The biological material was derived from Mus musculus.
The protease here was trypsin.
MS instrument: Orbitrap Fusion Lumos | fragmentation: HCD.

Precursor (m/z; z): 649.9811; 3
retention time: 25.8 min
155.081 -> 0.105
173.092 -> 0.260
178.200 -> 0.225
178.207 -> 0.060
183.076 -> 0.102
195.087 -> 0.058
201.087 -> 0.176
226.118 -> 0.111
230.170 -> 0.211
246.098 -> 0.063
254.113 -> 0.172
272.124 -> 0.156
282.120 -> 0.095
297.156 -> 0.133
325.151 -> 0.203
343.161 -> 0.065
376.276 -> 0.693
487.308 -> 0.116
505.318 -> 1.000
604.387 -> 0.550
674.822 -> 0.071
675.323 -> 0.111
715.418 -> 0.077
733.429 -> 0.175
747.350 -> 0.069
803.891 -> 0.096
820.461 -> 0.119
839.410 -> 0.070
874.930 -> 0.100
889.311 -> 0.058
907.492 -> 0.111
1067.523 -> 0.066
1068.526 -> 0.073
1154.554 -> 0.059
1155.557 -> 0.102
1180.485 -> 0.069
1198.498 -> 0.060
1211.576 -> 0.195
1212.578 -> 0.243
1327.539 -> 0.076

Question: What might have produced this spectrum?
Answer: EAAALGSHGSC(+57.02)SSEVEK(+229.16)
Posterior probability: 0.99

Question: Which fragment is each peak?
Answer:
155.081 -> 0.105 [none]
173.092 -> 0.260 [a(2)+]
178.200 -> 0.225 [none]
178.207 -> 0.060 [none]
183.076 -> 0.102 [b(2)-H2O+]
195.087 -> 0.058 [internal HG]
201.087 -> 0.176 [b(2)+]
226.118 -> 0.111 [none]
230.170 -> 0.211 [cleaved tag]
246.098 -> 0.063 [none]
254.113 -> 0.172 [b(3)-H2O+]
272.124 -> 0.156 [b(3)+]
282.120 -> 0.095 [internal GSH]
297.156 -> 0.133 [none]
325.151 -> 0.203 [b(4)-H2O+]
343.161 -> 0.065 [b(4)+]
376.276 -> 0.693 [y(1)+]
487.308 -> 0.116 [y(2)-H2O+]
505.318 -> 1.000 [y(2)+]
604.387 -> 0.550 [y(3)+]
674.822 -> 0.071 [y(10)++]
675.323 -> 0.111 [y(10)++ 13C]
715.418 -> 0.077 [y(4)-H2O+]
733.429 -> 0.175 [y(4)+]
747.350 -> 0.069 [none]
803.891 -> 0.096 [none]
820.461 -> 0.119 [y(5)+]
839.410 -> 0.070 [none]
874.930 -> 0.100 [none]
889.311 -> 0.058 [none]
907.492 -> 0.111 [y(6)+]
1067.523 -> 0.066 [y(7)+]
1068.526 -> 0.073 [y(7)+ 13C]
1154.554 -> 0.059 [y(8)+]
1155.557 -> 0.102 [none]
1180.485 -> 0.069 [none]
1198.498 -> 0.060 [none]
1211.576 -> 0.195 [y(9)+]
1212.578 -> 0.243 [y(9)+ 13C]
1327.539 -> 0.076 [none]